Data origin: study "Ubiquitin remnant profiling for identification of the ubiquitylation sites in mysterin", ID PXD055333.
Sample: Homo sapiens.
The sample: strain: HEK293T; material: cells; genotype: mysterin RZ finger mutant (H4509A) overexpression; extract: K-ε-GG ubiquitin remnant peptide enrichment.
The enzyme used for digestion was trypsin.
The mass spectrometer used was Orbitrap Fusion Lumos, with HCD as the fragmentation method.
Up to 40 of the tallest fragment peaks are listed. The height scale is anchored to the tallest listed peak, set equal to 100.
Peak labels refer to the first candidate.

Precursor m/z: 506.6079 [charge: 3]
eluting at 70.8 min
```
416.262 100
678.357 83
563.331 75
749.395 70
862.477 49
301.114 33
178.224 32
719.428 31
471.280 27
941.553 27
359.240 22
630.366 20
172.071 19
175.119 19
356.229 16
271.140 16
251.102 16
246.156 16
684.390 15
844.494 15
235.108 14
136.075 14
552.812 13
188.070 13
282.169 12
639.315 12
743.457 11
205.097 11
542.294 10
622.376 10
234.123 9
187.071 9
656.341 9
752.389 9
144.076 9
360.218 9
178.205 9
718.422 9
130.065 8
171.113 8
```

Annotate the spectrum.
175.119  y1
246.156  y2
359.240  y3
416.262  y4
563.331  y5
282.169  y5²⁺
678.357  y6
749.395  y7
862.477  y8
552.812  y9²⁺
172.071  b2
301.114  b3
656.341  b5
639.315  b5-NH3
752.389  b6-NH3
144.076  a2
171.113  internal GL
187.071  internal GE
205.097  internal FG
356.229  internal LK(+114.04)
542.294  internal GELK(+114.04)

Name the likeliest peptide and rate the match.
NGELK(+114.04)LADFGLAR
Confidence: 99%

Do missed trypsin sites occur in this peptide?
Missed sites: 0.

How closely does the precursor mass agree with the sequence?
Calculated m/z 506.6072 implies an error of +1.4 ppm.

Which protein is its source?
Cyclin-dependent kinase 5 (CDK5, Q00535), residues 137 to 149.

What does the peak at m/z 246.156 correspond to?
You are looking at y2 at m/z 246.156, which corresponds to the last 2 residues (AR), charge 1+.